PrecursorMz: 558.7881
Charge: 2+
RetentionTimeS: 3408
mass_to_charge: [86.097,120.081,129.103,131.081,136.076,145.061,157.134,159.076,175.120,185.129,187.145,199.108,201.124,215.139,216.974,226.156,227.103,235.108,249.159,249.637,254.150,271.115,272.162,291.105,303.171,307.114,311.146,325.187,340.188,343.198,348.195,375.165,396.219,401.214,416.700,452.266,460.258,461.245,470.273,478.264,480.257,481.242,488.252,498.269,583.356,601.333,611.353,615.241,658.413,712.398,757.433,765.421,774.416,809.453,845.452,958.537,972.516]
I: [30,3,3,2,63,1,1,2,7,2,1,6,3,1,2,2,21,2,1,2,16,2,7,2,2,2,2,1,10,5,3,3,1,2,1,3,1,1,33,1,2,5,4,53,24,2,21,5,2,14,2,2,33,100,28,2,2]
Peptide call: SGYPELPTPR
Est. probability: 99%
Mods: none
Formula: C50H77N13O16
Precursor error: +0.5 ppm
Matched intensity: 57%
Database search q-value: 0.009
Source protein: Baculoviral IAP repeat-containing protein 7 (BIRC7, Q96CA5)
Observed mass: 1115.562 Da
Fragment ions: 86.097 (immonium L/I); 136.076 (immonium Y); 145.061 (b2); 175.120 (y1); 199.108 (internal-PT); 227.103 (internal-PE); 340.188 (internal-PEL); 348.195 (y6-17^2); 452.266 (y4-18); 470.273 (y4); 583.356 (y5); 712.398 (y6); 809.453 (y7); 972.516 (y8)

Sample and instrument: Taxonomy: Homo sapiens. Recorded for this sample: extract: MHC class I immunoprecipitated peptides. Digestion enzyme: none used. The mass spectrometer used for acquisition was orbitrap.